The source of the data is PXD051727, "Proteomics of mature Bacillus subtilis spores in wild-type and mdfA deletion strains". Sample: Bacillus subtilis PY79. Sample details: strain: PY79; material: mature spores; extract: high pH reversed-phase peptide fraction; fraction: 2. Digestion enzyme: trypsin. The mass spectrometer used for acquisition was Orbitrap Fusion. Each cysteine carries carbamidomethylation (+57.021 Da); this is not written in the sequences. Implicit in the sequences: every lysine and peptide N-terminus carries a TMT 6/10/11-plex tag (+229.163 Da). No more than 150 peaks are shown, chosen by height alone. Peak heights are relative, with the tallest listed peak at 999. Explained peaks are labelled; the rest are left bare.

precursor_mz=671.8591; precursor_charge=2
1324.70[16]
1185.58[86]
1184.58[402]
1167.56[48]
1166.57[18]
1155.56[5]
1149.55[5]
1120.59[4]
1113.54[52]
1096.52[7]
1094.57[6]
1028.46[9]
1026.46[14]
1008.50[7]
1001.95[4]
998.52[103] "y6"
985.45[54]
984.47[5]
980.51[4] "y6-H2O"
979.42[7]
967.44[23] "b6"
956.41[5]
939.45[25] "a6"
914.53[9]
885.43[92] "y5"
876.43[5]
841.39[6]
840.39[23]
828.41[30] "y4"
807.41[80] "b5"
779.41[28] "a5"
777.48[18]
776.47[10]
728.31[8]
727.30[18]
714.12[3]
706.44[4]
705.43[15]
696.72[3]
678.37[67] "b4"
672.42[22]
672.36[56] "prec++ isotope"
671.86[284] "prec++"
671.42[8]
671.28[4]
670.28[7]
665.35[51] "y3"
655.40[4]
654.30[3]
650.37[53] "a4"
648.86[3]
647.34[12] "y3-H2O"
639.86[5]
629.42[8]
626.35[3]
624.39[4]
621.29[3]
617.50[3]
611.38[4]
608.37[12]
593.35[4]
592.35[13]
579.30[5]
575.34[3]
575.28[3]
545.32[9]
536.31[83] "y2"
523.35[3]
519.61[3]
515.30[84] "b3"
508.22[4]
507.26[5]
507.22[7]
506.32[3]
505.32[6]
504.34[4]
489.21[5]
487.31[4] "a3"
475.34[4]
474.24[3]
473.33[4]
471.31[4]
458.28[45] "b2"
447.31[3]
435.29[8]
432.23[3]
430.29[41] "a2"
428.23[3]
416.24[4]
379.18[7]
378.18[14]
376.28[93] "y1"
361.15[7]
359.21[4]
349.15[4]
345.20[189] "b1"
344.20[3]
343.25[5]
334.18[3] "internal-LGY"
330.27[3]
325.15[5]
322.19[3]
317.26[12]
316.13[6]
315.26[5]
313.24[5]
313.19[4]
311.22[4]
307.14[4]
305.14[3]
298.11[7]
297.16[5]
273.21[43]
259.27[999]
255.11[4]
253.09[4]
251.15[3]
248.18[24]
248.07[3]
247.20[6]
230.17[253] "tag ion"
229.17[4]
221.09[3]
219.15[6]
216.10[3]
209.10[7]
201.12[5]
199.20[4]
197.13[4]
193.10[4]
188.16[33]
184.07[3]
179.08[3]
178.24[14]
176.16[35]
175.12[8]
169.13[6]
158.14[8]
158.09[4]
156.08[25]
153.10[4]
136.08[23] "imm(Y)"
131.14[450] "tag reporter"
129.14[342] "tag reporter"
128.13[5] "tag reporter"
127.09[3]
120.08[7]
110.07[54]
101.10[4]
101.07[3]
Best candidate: DLGYECK (confidence 0.99)
Formula: C53[13C]8H97N11[15N]2O18S | Error: +2.4 ppm | Backbone bonds with an ion: 6 of 6 | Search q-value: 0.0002 | Protein: Putative RNA methyltransferase YpsC (ypsC, P50840) | Residues: 24-30 | Species: Bacillus subtilis | Neutral mass: 1341.704 Da | Order not fixed by the main ion series: none